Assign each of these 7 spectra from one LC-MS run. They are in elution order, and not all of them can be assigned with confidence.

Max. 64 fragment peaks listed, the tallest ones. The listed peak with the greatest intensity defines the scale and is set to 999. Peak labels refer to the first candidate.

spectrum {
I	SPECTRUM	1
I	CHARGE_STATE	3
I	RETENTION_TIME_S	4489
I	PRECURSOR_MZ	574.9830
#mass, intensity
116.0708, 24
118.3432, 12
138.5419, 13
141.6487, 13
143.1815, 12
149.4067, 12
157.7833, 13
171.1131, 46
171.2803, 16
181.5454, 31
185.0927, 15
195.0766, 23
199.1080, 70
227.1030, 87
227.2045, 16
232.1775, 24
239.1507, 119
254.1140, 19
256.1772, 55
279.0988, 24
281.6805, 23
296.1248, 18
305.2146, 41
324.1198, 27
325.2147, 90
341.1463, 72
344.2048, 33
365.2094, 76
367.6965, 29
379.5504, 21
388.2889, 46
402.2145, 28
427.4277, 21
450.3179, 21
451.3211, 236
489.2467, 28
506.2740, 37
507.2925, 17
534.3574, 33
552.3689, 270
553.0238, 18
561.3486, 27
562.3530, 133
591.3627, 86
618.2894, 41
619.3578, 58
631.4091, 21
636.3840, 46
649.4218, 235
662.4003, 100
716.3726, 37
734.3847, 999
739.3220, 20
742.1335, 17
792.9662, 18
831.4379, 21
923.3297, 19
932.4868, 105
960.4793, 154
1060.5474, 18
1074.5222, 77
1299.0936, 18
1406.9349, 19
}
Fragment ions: int PT-CO = 171.1131 | int PT = 199.1080 | int PE = 227.1030 | b2-NH3 = 239.1507 | b2 = 256.1772 | whole tag = 305.2146 | y3^2+ = 325.2147 | int PEN = 341.1463 | b6^2+ = 367.6965 | b3-NH3 = 402.2145 | y1 = 451.3211 | b4-NH3 = 489.2467 | b4 = 506.2740 | y2-H2O = 534.3574 | y2 = 552.3689 | a5 = 591.3627 | b5 = 619.3578 | y3-H2O = 631.4091 | y3 = 649.4218 | b6-H2O = 716.3726 | b6 = 734.3847 | b7 = 831.4379 | a8 = 932.4868 | b8 = 960.4793 | b9 = 1074.5222
Peptide call: VRYSLDPENPTK[TMTpro]
How sure: 0.99
Alternative assignments: none close
Mods: a TMTpro tag on K12 | Precursor error: -0.1 ppm | Bonds covered: 9 of 11 | Precursor neutral mass: 1721.927 Da

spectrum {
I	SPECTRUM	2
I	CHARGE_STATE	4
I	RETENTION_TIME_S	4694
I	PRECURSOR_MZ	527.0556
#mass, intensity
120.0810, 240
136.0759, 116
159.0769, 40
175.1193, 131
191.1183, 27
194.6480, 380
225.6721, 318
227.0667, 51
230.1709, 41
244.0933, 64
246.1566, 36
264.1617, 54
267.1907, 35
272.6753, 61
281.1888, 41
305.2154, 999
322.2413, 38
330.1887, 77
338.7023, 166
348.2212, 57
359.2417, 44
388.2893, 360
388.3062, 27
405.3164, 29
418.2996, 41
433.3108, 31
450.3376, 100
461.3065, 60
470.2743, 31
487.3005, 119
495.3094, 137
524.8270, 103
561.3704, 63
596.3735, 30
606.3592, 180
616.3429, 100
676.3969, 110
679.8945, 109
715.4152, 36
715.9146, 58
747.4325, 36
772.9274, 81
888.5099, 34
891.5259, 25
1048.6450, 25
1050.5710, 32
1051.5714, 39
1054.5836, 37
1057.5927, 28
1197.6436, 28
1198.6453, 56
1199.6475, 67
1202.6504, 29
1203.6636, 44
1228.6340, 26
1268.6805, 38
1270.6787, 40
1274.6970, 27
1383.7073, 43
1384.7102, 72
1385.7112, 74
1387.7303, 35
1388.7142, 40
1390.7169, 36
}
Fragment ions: imm(F) = 120.0810 | imm(Y) = 136.0759 | y1 = 175.1193 | y2 = 246.1566 | b2-NH3^2+ = 272.6753 | b2^2+ = 281.1888 | whole tag = 305.2154 | b3-NH3^2+ = 330.1887 | b3^2+ = 338.7023 | y3 = 359.2417 | a1 = 405.3164 | y4-NH3 = 470.2743 | y4 = 487.3005 | y6^2+ = 524.8270 | b2 = 561.3704 | y7^2+ = 606.3592 | y5 = 616.3429 | b3 = 676.3969 | y8^2+ = 679.8945 | y9^2+ = 715.4152 | y9^2+ 13C = 715.9146 | b4 = 747.4325 | y10^2+ = 772.9274 | y6 = 1048.6450
Peptide call: K[TMTpro]QDAFYK[TMTpro]EQLAR
How sure: 0.90
Alternative assignments: [TMTpro]-KQDAFYK[TMTpro]EQLAR (0.05)
Mods: a TMTpro tag on K1 and a TMTpro tag on K7 | Precursor error: +0.3 ppm | Bonds covered: 10 of 11 | Precursor neutral mass: 2104.193 Da

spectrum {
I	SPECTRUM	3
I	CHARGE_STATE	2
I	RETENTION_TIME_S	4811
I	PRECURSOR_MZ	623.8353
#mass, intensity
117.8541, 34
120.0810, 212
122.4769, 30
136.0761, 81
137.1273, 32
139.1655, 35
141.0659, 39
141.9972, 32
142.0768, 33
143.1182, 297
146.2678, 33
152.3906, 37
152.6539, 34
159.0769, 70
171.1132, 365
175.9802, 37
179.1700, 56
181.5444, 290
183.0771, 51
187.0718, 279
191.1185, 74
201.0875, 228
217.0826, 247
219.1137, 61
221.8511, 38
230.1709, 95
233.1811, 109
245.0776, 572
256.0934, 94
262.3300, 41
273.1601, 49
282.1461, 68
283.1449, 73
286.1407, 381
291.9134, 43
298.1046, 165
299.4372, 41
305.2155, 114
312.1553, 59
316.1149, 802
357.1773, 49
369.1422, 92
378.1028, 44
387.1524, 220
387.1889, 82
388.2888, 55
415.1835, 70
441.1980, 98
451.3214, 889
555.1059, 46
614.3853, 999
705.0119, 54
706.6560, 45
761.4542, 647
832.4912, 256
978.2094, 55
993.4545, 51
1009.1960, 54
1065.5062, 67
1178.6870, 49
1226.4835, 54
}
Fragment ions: imm(F) = 120.0810 | imm(Y) = 136.0761 | a2 = 143.1182 | int AD-CO = 159.0769 | b2 = 171.1132 | int EA-H2O = 183.0771 | int AD = 187.0718 | int AF-CO = 191.1185 | int EA = 201.0875 | int DE-CO = 217.0826 | int AF = 219.1137 | int DE = 245.0776 | b3 = 286.1407 | int ADE-H2O = 298.1046 | whole tag = 305.2155 | int ADE = 316.1149 | int ADEA = 387.1524 | a4 = 387.1889 | b4 = 415.1835 | y1 = 451.3214 | y2 = 614.3853 | y3 = 761.4542 | y4 = 832.4912
Peptide call: VADEAFYK[TMTpro]
How sure: 0.99
Alternative assignments: none close
Mods: a TMTpro tag on K8 | Precursor error: -0.4 ppm | Bonds covered: 6 of 7 | Precursor neutral mass: 1245.656 Da

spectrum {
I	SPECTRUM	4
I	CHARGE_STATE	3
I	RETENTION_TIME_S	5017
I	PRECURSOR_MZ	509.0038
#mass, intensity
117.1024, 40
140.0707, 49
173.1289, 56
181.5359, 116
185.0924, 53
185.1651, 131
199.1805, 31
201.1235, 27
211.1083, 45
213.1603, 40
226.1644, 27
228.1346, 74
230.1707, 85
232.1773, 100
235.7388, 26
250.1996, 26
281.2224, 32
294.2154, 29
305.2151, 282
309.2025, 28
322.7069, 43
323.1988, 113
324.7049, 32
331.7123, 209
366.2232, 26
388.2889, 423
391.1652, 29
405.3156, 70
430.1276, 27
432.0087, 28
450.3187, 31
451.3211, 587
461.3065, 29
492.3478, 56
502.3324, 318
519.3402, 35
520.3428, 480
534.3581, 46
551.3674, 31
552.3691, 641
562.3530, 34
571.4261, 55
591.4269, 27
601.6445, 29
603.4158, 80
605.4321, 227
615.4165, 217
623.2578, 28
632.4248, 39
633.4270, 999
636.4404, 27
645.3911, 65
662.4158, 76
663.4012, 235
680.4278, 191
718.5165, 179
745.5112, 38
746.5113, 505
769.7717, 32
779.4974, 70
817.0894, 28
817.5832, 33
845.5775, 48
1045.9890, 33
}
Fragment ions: int SL-CO = 173.1289 | int LV-CO = 185.1651 | int SL = 201.1235 | int LV = 213.1603 | y1^2+ = 226.1644 | int VQ = 228.1346 | whole tag = 305.2151 | y3-H2O^2+ = 331.7123 | a1 = 405.3156 | y1 = 451.3211 | a2 = 492.3478 | b2-H2O = 502.3324 | b2 = 520.3428 | y2-H2O = 534.3581 | y2 = 552.3691 | a3 = 605.4321 | b3-H2O = 615.4165 | b3 = 633.4270 | y3-H2O = 662.4158 | y3-NH3 = 663.4012 | y3 = 680.4278 | a4 = 718.5165 | b4 = 746.5113 | y4 = 779.4974 | a5 = 817.5832 | b5 = 845.5775
Peptide call: K[TMTpro]SLLVQTK[TMTpro]
How sure: 0.90
Alternative assignments: none close
Mods: a TMTpro tag on K1 and a TMTpro tag on K8 | Precursor error: -0.0 ppm | Bonds covered: 6 of 7 | Precursor neutral mass: 1523.990 Da

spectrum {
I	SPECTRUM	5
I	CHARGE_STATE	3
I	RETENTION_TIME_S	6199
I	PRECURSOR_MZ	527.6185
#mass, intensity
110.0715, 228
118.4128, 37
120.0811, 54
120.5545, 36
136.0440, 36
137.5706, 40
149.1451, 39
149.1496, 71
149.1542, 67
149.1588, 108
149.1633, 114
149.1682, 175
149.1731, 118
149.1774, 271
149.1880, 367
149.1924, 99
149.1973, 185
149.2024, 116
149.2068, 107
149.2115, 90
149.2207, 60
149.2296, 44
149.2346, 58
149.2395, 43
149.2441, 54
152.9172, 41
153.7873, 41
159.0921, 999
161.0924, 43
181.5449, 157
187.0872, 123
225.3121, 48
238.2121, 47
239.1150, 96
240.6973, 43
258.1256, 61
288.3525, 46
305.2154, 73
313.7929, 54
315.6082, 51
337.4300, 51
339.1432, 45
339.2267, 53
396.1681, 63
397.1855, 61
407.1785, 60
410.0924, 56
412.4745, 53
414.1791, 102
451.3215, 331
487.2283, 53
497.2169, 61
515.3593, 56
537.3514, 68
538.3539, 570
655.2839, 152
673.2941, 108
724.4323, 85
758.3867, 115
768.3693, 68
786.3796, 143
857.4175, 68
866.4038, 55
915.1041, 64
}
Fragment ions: imm(H) = 110.0715 | imm(F) = 120.0811 | imm(W) = 159.0921 | int HT = 239.1150 | int AW = 258.1256 | whole tag = 305.2154 | b3-H2O = 396.1681 | int HTTG = 397.1855 | b3 = 414.1791 | y1 = 451.3215 | int FHTT = 487.2283 | b4-H2O = 497.2169 | y2 = 538.3539 | b6-H2O = 655.2839 | b6 = 673.2941 | y3 = 724.4323 | a7 = 758.3867 | b7-H2O = 768.3693 | b7 = 786.3796 | b8 = 857.4175
Peptide call: EFHTTGLAWSK[TMTpro]
How sure: 0.99
Alternative assignments: none close
Mods: a TMTpro tag on K11 | Precursor error: +1.1 ppm | Bonds covered: 6 of 10 | Precursor neutral mass: 1579.834 Da

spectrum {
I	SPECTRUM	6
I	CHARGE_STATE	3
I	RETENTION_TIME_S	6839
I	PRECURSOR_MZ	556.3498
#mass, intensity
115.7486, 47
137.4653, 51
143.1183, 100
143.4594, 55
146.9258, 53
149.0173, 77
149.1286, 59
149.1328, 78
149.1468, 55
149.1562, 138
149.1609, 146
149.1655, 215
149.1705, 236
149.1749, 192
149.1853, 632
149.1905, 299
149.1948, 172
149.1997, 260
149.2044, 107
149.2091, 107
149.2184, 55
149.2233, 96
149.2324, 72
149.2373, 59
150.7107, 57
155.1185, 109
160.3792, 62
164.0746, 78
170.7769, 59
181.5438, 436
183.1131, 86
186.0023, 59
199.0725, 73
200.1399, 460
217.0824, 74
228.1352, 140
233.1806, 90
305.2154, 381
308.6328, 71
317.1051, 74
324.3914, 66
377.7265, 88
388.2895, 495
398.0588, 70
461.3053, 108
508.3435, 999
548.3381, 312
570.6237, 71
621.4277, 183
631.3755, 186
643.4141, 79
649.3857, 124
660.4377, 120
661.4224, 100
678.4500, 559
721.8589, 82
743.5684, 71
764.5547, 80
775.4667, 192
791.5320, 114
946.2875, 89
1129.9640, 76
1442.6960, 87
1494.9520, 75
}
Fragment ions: a2 = 200.1399 | b2 = 228.1352 | whole tag = 305.2154 | y2 = 508.3435 | y3 = 621.4277 | int K[TMTpro]DT-H2O = 631.3755 | b3-NH3 = 643.4141 | int K[TMTpro]DT = 649.3857 | b3 = 660.4377 | y4-NH3 = 661.4224 | y4 = 678.4500 | b4 = 775.4667 | y5 = 791.5320
Peptide call: NLK[TMTpro]DTLGIGK[TMTpro]
How sure: 0.50
Alternative assignments: NLK[TMTpro]DTLGLGK[TMTpro] (0.50)
Precursor neutral mass: 1666.028 Da

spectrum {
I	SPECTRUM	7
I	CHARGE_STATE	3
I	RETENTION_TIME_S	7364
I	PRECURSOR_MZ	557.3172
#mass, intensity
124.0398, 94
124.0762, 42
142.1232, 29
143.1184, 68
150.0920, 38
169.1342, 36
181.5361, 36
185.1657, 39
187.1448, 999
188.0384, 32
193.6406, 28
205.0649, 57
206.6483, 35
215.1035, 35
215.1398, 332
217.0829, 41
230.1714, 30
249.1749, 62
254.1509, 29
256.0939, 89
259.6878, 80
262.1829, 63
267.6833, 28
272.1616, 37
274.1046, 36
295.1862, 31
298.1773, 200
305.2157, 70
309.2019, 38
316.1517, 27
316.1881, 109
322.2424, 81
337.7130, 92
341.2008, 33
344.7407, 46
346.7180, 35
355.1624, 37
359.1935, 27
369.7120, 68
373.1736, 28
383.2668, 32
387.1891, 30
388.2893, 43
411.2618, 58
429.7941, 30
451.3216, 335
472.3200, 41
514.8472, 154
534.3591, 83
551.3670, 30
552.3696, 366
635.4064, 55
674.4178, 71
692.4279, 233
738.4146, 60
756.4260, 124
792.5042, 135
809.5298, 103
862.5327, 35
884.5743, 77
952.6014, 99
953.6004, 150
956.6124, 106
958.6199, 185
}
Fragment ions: a2 = 187.1448 | int GM[Oxidation] = 205.0649 | int VD = 215.1035 | b2 = 215.1398 | int DT = 217.0829 | int TGI-H2O = 254.1509 | int DTG-H2O = 256.0939 | y2-H2O^2+ = 267.6833 | int TGI = 272.1616 | int DTG = 274.1046 | b3-H2O = 298.1773 | whole tag = 305.2157 | int VDT = 316.1517 | b3 = 316.1881 | y3-H2O^2+ = 341.2008 | y4-H2O^2+ = 369.7120 | int VDTG = 373.1736 | int DTGI = 387.1891 | b4-H2O = 411.2618 | y1 = 451.3216 | y2-H2O = 534.3591 | y2 = 552.3696 | y3-CH4SO = 635.4064 | y4-CH4SO = 692.4279 | y4-H2O = 738.4146 | y4 = 756.4260 | y6-CH4SO = 862.5327
Peptide call: TLTIVDTGIGM[Oxidation]TK[TMTpro]
How sure: 0.35
Alternative assignments: TLTLVDTGIGM[Oxidation]TK[TMTpro] (0.35); another sequence or form (0.30)
Precursor neutral mass: 1668.930 Da

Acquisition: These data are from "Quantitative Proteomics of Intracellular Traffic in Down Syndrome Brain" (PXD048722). The sample analysed here came from Mus musculus. The study asks whether chronic fluoxetine treatment in young adulthood changes the synaptic proteome of the cerebral cortex in the Ts65Dn Down syndrome mouse model compared with euploid littermates. Male trisomic and euploid mice received fluoxetine or water from 28 to 88 days of age (4 per group), and synaptic fractions were compared by multiplexed quantitative proteomics. Experimental condition: strain: Ts65Dn x B6C3F1 offspring; material: cerebral cortex synaptic fraction; extract: Triton-insoluble synaptic fraction. The proteins were cleaved with trypsin. Data acquired on Orbitrap Fusion.